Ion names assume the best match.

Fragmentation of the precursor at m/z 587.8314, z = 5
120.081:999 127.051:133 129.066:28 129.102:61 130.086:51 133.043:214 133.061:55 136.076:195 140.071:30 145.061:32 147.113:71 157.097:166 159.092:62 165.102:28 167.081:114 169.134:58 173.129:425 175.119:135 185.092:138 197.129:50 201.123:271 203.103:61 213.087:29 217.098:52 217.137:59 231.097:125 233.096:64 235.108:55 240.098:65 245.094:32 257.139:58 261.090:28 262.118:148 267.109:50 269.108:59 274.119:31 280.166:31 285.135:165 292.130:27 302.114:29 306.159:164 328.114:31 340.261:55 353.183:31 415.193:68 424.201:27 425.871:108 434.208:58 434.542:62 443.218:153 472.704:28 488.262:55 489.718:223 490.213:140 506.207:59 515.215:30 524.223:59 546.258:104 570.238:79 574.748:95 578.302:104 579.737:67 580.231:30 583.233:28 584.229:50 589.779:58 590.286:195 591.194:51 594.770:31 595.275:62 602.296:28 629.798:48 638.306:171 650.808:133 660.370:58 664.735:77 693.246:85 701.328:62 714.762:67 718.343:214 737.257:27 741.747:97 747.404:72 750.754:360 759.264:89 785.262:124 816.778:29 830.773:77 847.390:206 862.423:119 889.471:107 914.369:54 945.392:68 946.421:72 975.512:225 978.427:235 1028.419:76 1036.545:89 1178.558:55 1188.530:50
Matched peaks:
175.119: y1 +R
306.159: y2 +M
443.218: y3 +H
590.286: y4 +F
718.343: y5 +Q
847.390: y6 +E
424.201: y6(2+)
978.427: y7 +M
489.718: y7(2+)
546.258: y8(2+) +I
1178.558: y9 +S
589.779: y9(2+)
638.306: y10(2+) +P
425.871: y10(3+)
693.246: b12(2+)
750.754: b13(2+) +D
830.773: b14(2+) +C(+57.02)
701.328: y5-NH3
415.193: y6-H2O(2+)
629.798: y10-NH3(2+)
302.114: b3-H2O
741.747: b13-H2O(2+)
145.061: a2
292.130: a3
584.229: precursor-H2O(5+)
120.081: F immonium
133.043: C(cam) immonium
Rank 1: GDFNGQMHETTEDC(+57.02)PSIMEQFHMR with a calcium ion in place of two protons (+37.947 Da) (unlocalised), strong
Protein: Gamma-crystallin S (CRYGS, P06504) | Protein positions: 102-125 | Protein's organism: Bos taurus

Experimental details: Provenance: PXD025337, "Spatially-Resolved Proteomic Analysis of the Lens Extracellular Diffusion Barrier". The sample originates from Bos taurus. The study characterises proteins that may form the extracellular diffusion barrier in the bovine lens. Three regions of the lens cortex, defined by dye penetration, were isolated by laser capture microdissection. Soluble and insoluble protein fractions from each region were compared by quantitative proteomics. Recorded for this sample: material: lens cortex (laser capture microdissected). The proteins underwent trypsin digestion. For these measurements the instrument was Q Exactive Plus and fragmentation was done by HCD.